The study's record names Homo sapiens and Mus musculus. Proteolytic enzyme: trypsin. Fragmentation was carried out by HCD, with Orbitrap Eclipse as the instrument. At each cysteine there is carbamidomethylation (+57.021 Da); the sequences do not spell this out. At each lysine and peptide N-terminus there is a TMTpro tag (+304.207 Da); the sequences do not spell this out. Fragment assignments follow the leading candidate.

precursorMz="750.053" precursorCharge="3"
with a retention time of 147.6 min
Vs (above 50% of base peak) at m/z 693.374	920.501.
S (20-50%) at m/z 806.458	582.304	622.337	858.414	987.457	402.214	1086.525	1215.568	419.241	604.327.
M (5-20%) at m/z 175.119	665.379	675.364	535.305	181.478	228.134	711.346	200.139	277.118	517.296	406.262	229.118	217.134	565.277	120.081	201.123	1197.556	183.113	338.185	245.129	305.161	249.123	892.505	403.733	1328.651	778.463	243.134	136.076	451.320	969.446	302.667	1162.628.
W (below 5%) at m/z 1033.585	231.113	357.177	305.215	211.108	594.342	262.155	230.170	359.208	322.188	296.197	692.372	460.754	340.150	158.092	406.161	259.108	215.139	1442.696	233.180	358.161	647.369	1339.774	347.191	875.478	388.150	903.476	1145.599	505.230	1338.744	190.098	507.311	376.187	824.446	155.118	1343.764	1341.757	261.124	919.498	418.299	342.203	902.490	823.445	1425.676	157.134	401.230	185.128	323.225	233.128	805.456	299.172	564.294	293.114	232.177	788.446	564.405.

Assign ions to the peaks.
175.119	y1 +R
322.188	y2 +F
419.241	y3 +P
582.304	y4 +Y
711.346	y5 +E
858.414	y6 +F
987.457	y7 +E
1086.525	y8 +V
1215.568	y9 +E
1328.651	y10 +I
1442.696	y11 +N
406.262	b1 +T
535.305	b2 +E
622.337	b3 +S
693.374	b4 +A
806.458	b5 +L
920.501	b6 +N
1033.585	b7 +I
1162.628	b8 +E
158.092	y1-NH3
305.161	y2-NH3
401.230	y3-H2O
402.214	y3-NH3
564.294	y4-H2O
565.277	y4-NH3
969.446	y7-H2O
1197.556	y9-H2O
1425.676	y11-NH3
517.296	b2-H2O
604.327	b3-H2O
675.364	b4-H2O
788.446	b5-H2O
902.490	b6-H2O
903.476	b6-NH3
1145.599	b8-NH3
507.311	a2
594.342	a3
665.379	a4
778.463	a5
892.505	a6
157.134	AL-CO internal
185.128	AL internal
200.139	LN-CO internal
201.123	EV-CO internal
211.108	EV-H2O internal
215.139	IE-CO internal
217.134	PF-CO internal
228.134	LN internal
229.118	EV internal
233.128	YP-CO internal
243.134	IE internal
245.129	PF internal
249.123	EF-CO internal
259.108	EF-H2O internal
261.124	YP internal
277.118	EF internal
293.114	EY internal
299.172	ALN internal
340.150	EVE-H2O internal
342.203	IEV internal
357.177	NIE internal
358.161	EVE internal
376.187	VEF internal
388.150	EFE-H2O internal
406.161	EFE internal
505.230	EVEF internal
120.081	imm F
136.076	imm Y
305.215	cleaved tag

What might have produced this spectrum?
TESALNIEVEFEYPFR
Posterior probability: 99%

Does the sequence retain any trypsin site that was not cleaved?
No missed sites.

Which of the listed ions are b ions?
b1, b2, b3, b4, b5, b6, b7 and b8.